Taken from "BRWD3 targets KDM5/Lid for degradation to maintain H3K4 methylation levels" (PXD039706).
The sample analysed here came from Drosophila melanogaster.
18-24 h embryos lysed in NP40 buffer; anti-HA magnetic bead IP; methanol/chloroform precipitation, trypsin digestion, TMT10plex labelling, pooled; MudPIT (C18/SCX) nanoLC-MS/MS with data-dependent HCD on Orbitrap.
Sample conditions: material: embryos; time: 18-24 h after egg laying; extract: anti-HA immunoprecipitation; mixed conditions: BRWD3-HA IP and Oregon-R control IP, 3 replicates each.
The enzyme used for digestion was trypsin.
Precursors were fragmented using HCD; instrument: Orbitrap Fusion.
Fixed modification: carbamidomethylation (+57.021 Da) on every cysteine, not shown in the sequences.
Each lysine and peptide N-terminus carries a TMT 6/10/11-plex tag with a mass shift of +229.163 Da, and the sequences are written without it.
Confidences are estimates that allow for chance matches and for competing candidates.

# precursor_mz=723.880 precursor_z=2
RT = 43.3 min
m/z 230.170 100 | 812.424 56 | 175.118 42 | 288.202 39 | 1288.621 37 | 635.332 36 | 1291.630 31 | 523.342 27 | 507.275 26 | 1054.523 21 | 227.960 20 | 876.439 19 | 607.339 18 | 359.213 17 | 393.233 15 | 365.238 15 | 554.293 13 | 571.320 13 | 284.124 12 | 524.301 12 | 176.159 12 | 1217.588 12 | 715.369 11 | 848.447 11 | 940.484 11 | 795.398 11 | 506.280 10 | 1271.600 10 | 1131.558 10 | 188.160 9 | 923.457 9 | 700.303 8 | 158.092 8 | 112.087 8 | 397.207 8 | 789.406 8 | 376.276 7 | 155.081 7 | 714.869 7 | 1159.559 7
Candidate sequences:
1) YNQPGSPGELR [99%]
Modifications: only the fixed ones
Calculated monoisotopic mass: 1445.7466 Da
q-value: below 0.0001
Precursor neutral mass: 1445.745 Da
Peak identities:
m/z 230.170 100 [tag ion] | 812.424 56 [y8] | 175.118 42 [y1] | 288.202 39 [y2] | 1288.621 37 [?] | 635.332 36 [b3] | 1291.630 31 [?] | 523.342 27 [?] | 507.275 26 [b2] | 1054.523 21 [y10] | 227.960 20 [?] | 876.439 19 [b6] | 607.339 18 [a3] | 359.213 17 [?] | 393.233 15 [b1] | 365.238 15 [a1] | 554.293 13 [y5-NH3] | 571.320 13 [y5] | 284.124 12 [internal PGE] | 524.301 12 [?] | 176.159 12 [?] | 1217.588 12 [?] | 715.369 11 [y7] | 848.447 11 [a6] | 940.484 11 [y9] | 795.398 11 [y8-NH3] | 506.280 10 [?] | 1271.600 10 [?] | 1131.558 10 [a9] | 188.160 9 [?] | 923.457 9 [y9-NH3] | 700.303 8 [?] | 158.092 8 [y1-NH3] | 112.087 8 [immonium R-NH3] | 397.207 8 [internal PGEL] | 789.406 8 [b5] | 376.276 7 [?] | 155.081 7 [internal PG] | 714.869 7 [parent-H2O++] | 1159.559 7 [b9]